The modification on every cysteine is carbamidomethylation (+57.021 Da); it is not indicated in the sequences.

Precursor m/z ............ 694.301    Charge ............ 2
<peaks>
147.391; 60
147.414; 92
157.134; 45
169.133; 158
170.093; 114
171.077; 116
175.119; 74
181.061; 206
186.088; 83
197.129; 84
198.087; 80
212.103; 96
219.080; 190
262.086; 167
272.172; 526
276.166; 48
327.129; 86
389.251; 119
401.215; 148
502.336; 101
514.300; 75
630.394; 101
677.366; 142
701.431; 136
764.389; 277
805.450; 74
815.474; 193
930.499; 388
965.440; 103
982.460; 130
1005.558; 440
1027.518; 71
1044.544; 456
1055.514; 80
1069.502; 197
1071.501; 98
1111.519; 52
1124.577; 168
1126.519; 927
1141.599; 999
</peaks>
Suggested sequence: NM[+15.9949]GSW[+31.9898]SYIEPR [90%]
Calculated monoisotopic mass: 1386.5874 Da; Cleavages seen: 9 of 10; Organism: Trichoplusia ni; Measured neutral mass: 1386.587 Da
Matched peaks: y1 at 175.12, y2 at 272.17, y3 at 401.22, y4 at 514.30, y5 at 677.37, y6 at 764.39, y7 at 982.46, y8 at 1069.50, y9 at 1126.52, b2 at 262.09, y7-NH3 at 965.44, b2-CH4SO at 198.09

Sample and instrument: The study covers Spodoptera frugiperda and Trichoplusia ni. Sample details: strain: High Five; material: cells; extract: tryptic peptides, high pH reversed-phase prefractionated; method: MaxQuant Andromeda peak list, HCD FTMS. The protease used was trypsin. Note that fragments of known charge are reported as if singly charged.